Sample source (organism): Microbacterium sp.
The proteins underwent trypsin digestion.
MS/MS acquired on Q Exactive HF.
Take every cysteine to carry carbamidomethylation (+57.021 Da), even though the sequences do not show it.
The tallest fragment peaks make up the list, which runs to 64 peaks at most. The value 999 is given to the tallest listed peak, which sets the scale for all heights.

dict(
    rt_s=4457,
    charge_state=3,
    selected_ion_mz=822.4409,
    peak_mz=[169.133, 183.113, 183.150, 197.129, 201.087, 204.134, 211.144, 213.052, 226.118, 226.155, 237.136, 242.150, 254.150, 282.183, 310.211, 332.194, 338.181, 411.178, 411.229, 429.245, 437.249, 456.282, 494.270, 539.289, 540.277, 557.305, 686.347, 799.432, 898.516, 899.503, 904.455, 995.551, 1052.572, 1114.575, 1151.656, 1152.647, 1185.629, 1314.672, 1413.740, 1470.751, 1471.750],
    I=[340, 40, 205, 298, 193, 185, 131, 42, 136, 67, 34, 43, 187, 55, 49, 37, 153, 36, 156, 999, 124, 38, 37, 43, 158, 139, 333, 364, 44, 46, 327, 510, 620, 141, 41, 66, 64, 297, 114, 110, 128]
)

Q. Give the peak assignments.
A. 204.13 [y2 +GK]; 332.19 [y3 +Q]; 429.25 [y4 +P]; 557.31 [y5 +Q]; 686.35 [y6 +E]; 799.43 [y7 +I]; 995.55 [y9 +PV]; 1052.57 [y10 +G]; 1151.66 [y11 +V]; 338.18 [b3 +SLH]; 437.25 [b4 +V]; 494.27 [b5 +G]; 904.46 [b9]; 1185.63 [b12 +PLA]; 1314.67 [b13 +E]; 1413.74 [b14 +V]; 1470.75 [b15 +G]; 540.28 [y5-NH3]; 183.11 [b2-H2O]; 169.13 [int. PV-CO]; 183.15 [int. PL-CO]; 197.13 [int. PV]; 201.09 [int. AE]; 211.14 [int. PL]; 226.12 [int. QP]; 237.14 [int. HV]; 254.15 [int. VGP]; 282.18 [int. PLA]; 310.21 [int. PVI]; 1471.75 [b15 isotope]

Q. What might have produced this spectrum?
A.
  SLHVGPPTDPLAEVGPVIEQPQGK 99%

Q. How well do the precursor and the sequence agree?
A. +1.9 ppm, based on a calculated m/z of 822.4393.

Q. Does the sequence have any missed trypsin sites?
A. The peptide contains none.